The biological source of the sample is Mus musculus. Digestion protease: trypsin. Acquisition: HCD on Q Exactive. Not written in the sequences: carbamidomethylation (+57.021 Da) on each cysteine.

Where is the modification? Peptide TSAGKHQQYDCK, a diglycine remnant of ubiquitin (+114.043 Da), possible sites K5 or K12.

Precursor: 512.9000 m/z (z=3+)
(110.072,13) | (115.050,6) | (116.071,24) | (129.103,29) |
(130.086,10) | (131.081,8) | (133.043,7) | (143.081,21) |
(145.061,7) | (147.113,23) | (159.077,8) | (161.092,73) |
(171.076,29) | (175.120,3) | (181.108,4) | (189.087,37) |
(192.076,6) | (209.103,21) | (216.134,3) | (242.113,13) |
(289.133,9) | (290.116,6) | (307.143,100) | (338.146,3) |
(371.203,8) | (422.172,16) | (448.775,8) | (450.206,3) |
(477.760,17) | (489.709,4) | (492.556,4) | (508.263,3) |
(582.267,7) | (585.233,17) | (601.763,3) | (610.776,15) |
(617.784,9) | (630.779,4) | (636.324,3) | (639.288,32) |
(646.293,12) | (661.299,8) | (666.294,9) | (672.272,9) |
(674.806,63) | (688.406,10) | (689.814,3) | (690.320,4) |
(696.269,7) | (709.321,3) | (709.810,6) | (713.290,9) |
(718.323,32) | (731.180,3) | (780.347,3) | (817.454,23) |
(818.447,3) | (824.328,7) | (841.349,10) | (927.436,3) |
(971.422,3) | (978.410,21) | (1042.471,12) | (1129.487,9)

ion(s): y1 at 147.113, y2 at 307.143 and y7 at 978.410 | fits: K5 | does not fit: K12. Assigned site K5: TSAGK[GG]HQQYDCK.

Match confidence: 99%
Interpreted peaks: immonium H 110.072, y1-H2O 129.103, y1-NH3 130.086, int(SA-CO) 131.081, immonium C(cam) 133.043, y1 147.113, int(SA) 159.077, a2 161.092, b2-H2O 171.076, b2 189.087, b3-H2O 242.113, y2-H2O 289.133, y2-NH3 290.116, y2 307.143, int(AGK[GG]) 371.203, y3 422.172, y10^3 450.206, y7^2 489.709, int(K[GG]HQ) 508.263, y4 585.233, y8^2 610.776, y9-NH3^2 630.779, int(K[GG]HQQ) 636.324, y9^2 639.288, y10-NH3^2 666.294, y10^2 674.806, y5-NH3 696.269, y11-H2O^2 709.321, y11-NH3^2 709.810, y5 713.290, y11^2 718.323, y6-NH3 824.328, y6 841.349, y7 978.410